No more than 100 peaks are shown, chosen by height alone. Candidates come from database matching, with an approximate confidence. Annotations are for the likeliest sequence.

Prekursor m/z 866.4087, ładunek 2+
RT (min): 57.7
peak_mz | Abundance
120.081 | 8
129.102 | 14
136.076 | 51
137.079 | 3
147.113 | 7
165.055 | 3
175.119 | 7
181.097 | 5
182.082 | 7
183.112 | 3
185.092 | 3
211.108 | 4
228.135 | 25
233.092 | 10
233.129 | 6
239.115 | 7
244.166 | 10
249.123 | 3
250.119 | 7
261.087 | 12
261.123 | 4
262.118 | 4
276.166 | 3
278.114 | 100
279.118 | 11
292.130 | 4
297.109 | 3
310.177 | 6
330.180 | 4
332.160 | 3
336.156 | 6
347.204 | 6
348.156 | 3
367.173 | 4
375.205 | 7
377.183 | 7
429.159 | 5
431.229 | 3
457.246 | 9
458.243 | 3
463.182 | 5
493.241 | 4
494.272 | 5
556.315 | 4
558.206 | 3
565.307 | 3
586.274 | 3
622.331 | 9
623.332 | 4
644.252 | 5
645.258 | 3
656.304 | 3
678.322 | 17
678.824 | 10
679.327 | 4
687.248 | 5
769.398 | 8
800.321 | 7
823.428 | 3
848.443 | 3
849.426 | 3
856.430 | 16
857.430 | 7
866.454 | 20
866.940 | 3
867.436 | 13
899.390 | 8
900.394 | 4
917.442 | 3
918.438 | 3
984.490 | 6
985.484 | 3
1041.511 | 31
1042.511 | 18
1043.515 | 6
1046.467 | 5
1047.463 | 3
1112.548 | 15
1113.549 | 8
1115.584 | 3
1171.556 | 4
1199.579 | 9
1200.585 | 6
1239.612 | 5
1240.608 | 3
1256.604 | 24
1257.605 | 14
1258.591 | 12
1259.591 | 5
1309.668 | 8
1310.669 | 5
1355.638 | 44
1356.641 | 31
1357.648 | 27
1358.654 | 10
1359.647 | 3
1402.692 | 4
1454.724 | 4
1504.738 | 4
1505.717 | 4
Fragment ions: Imm-F (120.081); y1-H2O (129.102); Imm-Y (136.076); Imm-Y M+1 (137.079); y1 (147.113); int. PS (185.092); a2 (250.119); b2-NH3 (261.087); b2 (278.114); b2 M+1 (279.118); y2 (310.177); b3 (377.183); y3 (457.246); y4 (556.315); int. PSEDE (558.206); y9²⁺ (586.274); y11²⁺ (678.322); y11²⁺ M+1 (678.824); y11²⁺ M+2 (679.327); int. PSEDEE (687.248); y9 (1171.556); y10 (1258.591); y10 M+1 (1259.591); y11 (1355.638); y11 M+1 (1356.641); y11 M+2 (1357.648); y11 M+3 (1358.654); y12 (1454.724)
First choice: YNVPSEDEELVFYK, probability 99%
Modifications: none; Elemental formula: C80H114N16O27; Bonds covered: 8 of 13; Precursor neutral mass: 1730.803 Da
Probable co-eluting peptide: SNKYYDLAQEYLPK/2 at m/z 866.44, with y2 (244.166); b3 (330.180); b4 (493.241); b5 (656.304); y11 (1402.692)

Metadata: This sample is of Maribacter sp. MAR_2009_72 origin. The study asks how particle-associated Maribacter strains degrade laminarin without a canonical polysaccharide utilization locus. Maribacter sp. MAR_2009_72 was grown on limiting casamino acids alone or with added laminarin, glucose or galactose, in triplicate cultures, and whole-cell proteomes were compared. Cells pelleted, bead-beating lysis, short SDS-PAGE run, in-gel trypsin digestion, C18 desalting; EASY-nLC 1200 with self-packed C18 column, 85 min gradient, Q Exactive HF data-dependent top 15 acquisition, label-free quantification. Sample conditions: strain: MAR_2009_72 (DSM 29384); material: cells; medium: HaHa_100V with 0.3 g/L casamino acids; treatment: galactose; dose: 2 g/L; time: harvest at OD600 0.25. The proteins were cleaved with trypsin. Tandem mass spectra were obtained on Q Exactive HF by means of HCD fragmentation.